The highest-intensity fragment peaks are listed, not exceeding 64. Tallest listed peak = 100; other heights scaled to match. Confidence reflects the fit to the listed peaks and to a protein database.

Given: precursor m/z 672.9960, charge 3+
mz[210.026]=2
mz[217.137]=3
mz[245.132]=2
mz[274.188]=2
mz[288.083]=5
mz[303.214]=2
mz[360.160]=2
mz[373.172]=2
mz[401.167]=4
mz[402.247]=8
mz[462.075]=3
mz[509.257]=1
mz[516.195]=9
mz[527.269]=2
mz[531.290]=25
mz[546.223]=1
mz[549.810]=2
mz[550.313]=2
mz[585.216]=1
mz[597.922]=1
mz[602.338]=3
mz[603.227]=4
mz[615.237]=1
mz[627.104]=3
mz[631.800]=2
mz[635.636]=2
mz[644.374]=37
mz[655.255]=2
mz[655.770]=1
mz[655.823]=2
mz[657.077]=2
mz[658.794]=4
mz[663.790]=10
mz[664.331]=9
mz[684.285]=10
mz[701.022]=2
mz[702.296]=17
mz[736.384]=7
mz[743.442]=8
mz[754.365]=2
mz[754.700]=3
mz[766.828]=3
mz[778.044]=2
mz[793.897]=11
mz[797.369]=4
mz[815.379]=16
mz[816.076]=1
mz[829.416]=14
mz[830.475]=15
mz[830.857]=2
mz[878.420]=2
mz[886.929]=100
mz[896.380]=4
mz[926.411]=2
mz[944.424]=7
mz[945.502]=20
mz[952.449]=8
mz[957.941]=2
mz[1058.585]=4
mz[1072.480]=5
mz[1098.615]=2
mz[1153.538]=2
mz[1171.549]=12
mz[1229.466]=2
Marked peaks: {"y(2) +KR": 303.214, "y(9)": 1098.615, "y(9)++": 549.810, "y(12)++ +MNQ": 736.384, "y(13)++ +D": 793.897, "y(14)++ +A": 829.416, "y(15)++ +D": 886.929, "y(16)++ +M": 952.449, "b(2) +LM": 245.132, "b(3) +D": 360.160, "b(5) +AD": 546.223, "y(15)-NH3++": 878.420, "a(2)": 217.137, "y(9)++ M+1": 550.313}
Candidate: LMDADMNQPILDELDKR, probability 90%
Mass error: +0.3 ppm | Explained intensity: 35% | Bonds covered: 7 of 16 | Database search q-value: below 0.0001 | From protein: Coenzyme A disulfide reductase (cdr, Q99VC0) | Residues: 186-202 | Protein's organism: Staphylococcus aureus

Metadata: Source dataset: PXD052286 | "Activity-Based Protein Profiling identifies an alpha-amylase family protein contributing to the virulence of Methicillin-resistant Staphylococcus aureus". Taxonomy: Staphylococcus aureus. Activity-based protein profiling was used to find active retaining glycosidases in methicillin-resistant Staphylococcus aureus as possible drug targets. Live USA300 JE2 cells were labelled with a cocktail of three biotinylated glycosidase probes or with DMSO vehicle, in three biological replicates, and the probe-bound proteins were enriched on streptavidin and identified by LC-MS/MS. Candidate enzymes were then tested by CRISPRi silencing for growth, biofilm formation and virulence. Conditions of this sample: strain: USA300 JE2; material: cells; medium: tryptic soy agar with 100 mM MgCl2; time: 24 h growth; extract: streptavidin enrichment of probe-labelled proteins. The peptides come from proteins digested with trypsin. Peptides were fragmented with CID and the spectra were recorded on LTQ Orbitrap.